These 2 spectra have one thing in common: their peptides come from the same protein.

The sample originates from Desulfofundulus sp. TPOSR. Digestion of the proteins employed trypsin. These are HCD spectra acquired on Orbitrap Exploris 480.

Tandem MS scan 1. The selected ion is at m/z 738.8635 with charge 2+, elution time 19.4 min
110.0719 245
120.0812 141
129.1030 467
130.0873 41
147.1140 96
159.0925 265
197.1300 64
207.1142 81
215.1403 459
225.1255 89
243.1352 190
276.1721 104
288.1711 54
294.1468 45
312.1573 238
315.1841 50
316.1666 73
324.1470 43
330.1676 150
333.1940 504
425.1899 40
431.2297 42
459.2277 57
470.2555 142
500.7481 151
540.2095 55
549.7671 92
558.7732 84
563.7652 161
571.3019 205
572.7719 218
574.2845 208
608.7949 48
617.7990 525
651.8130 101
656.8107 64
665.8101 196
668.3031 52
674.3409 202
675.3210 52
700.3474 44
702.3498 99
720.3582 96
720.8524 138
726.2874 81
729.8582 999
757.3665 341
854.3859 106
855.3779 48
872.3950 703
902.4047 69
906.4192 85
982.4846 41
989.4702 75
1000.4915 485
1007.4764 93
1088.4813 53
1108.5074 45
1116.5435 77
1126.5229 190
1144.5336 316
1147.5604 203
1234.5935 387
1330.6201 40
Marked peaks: 147.1140: y1, 333.1940: y2, 470.2555: y3, 571.3019: y4, 700.3474: y5, 757.3665: y6, 872.3950: y7, 1000.4915: y8, 500.7481: y8²⁺, 1147.5604: y9, 574.2845: y9²⁺, 1234.5935: y10, 617.7990: y10²⁺, 674.3409: y11²⁺, 243.1352: b2, 330.1676: b3, 720.3582: b6, 906.4192: b8, 1007.4764: b9, 1144.5336: b10, 572.7719: b10²⁺, 1330.6201: b11, 665.8101: b11²⁺, 129.1030: y1-H2O, 130.0873: y1-NH3, 315.1841: y2-H2O, 316.1666: y2-NH3, 854.3859: y7-H2O, 982.4846: y8-H2O, 608.7949: y10-H2O²⁺, 225.1255: b2-H2O, 312.1573: b3-H2O, 459.2277: b4-H2O, 702.3498: b6-H2O, 989.4702: b9-H2O, 1126.5229: b10-H2O, 563.7652: b10-H2O²⁺, 656.8107: b11-H2O²⁺, 215.1403: a2, 1116.5435: a10, 729.8582: precursor-H2O²⁺, 276.1721: internal FK, 324.1470: internal HW, 110.0719: imm H, 120.0812: imm F, 159.0925: imm W
Best match: ELSFKDGETHWK - very high, 99%

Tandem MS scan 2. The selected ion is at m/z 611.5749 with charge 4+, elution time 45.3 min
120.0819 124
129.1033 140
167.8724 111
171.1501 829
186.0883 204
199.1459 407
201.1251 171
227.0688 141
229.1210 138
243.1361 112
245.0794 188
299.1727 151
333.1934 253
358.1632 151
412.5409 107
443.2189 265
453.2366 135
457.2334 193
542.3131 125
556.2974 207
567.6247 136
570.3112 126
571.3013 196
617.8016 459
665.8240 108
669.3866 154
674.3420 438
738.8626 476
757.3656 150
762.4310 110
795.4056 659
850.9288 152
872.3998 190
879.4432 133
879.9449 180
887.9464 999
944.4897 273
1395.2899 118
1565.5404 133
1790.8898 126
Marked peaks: 333.1934: y2, 571.3013: y4, 757.3656: y6, 872.3998: y7, 617.8016: y10²⁺, 674.3420: y11²⁺, 738.8626: y12²⁺, 795.4056: y13²⁺, 887.9464: y15²⁺, 944.4897: y16²⁺, 199.1459: b2, 443.2189: b4, 556.2974: b5, 669.3866: b6, 129.1033: y1-H2O, 665.8240: y11-NH3²⁺, 850.9288: y14-NH3²⁺, 879.4432: y15-NH3²⁺, 171.1501: a2, 186.0883: internal GQ, 201.1251: internal LS, 227.0688: internal ED-H2O, 229.1210: internal VE, 243.1361: internal LE, 245.0794: internal ED, 299.1727: internal LGQ, 358.1632: internal EDL, 457.2334: internal VEDL, 120.0819: imm F, 879.9449: y15-NH3²⁺ M+1
Best match: VVEDLLGQLELSFKDGETHWK - very high, 99%

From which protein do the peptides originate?
Dissimilatory sulfite reductase alpha subunit (SAMN02745219_00872, A0A1M6D9M2, Desulfofundulus thermosubterraneus).

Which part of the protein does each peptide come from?
VVEDLLGQLELSFKDGETHWK (80-100), ELSFKDGETHWK (89-100).

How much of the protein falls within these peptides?
Coverage = 21/471 residues = 4%.